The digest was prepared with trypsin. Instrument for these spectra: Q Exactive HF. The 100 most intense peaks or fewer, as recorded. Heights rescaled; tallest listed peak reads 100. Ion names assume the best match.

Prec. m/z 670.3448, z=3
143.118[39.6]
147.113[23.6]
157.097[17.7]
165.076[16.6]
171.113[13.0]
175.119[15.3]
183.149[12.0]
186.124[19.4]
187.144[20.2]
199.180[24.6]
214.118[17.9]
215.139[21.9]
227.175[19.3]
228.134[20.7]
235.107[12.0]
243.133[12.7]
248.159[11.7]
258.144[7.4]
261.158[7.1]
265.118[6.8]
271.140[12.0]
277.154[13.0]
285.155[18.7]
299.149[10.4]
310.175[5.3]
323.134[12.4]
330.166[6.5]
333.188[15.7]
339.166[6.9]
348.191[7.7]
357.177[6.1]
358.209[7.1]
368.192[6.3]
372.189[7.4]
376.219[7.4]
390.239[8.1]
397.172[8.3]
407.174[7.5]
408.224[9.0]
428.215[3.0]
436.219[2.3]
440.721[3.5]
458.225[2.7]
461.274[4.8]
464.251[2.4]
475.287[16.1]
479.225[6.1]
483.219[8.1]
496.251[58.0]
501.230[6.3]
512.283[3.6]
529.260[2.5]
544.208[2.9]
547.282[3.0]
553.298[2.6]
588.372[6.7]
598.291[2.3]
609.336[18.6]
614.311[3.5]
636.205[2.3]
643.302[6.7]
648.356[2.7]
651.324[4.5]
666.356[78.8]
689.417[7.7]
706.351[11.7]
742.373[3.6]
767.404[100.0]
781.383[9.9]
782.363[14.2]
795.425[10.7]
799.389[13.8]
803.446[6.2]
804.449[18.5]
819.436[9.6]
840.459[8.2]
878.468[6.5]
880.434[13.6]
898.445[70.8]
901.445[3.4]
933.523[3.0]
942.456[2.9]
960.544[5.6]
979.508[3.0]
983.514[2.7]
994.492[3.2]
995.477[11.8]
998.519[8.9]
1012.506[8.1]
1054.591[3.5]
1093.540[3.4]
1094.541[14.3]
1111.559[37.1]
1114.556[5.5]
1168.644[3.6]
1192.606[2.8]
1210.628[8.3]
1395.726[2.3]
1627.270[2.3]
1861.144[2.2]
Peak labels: y1 +R 175.12 | y3 +TG 333.19 | y4 +Y 496.25 | y5 +I 609.34 | y6 +G 666.36 | y7 +T 767.40 | y11 1210.63 | b2 +GV 157.10 | b3 +N 271.14 | b4 +T 372.19 | b5 +E 501.23 | b6 +L 614.31 | b8 +NA 799.39 | b10 +VN 1012.51 | y4-17 479.23 | y8-18 880.43 | y8-18(2+) 440.72 | y9-18 979.51 | y10-18 1093.54 | y11-18 1192.61 | b5-18 483.22 | b8-18 781.38 | b8-17 782.36 | b10-18 994.49 | b10-17 995.48 | b11-17 1094.54 | int. AV-28 143.12 | int. AV 171.11 | int. VN-28 186.12 | int. VN 214.12 | int. EL-28 215.14 | int. LN 228.13 | int. EL 243.13 | int. YT 265.12 | int. IY 277.15 | int. NAV 285.16 | int. ELN-18 339.17 | int. ELN 357.18 | int. ELNA 428.22 | int. NTEL 458.23
Possible sequences:
  GVNTELNAVNVMTGIYTGR | near certain
Formula: C85H141N25O29S
Monoisotopic mass: 2008.0048 Da
Error: +3.9 ppm
Bond coverage: 13 of 18
Residues whose order the peaks leave open: G1-V2, N7-A8, V9-N10, V11-M12, T17-G18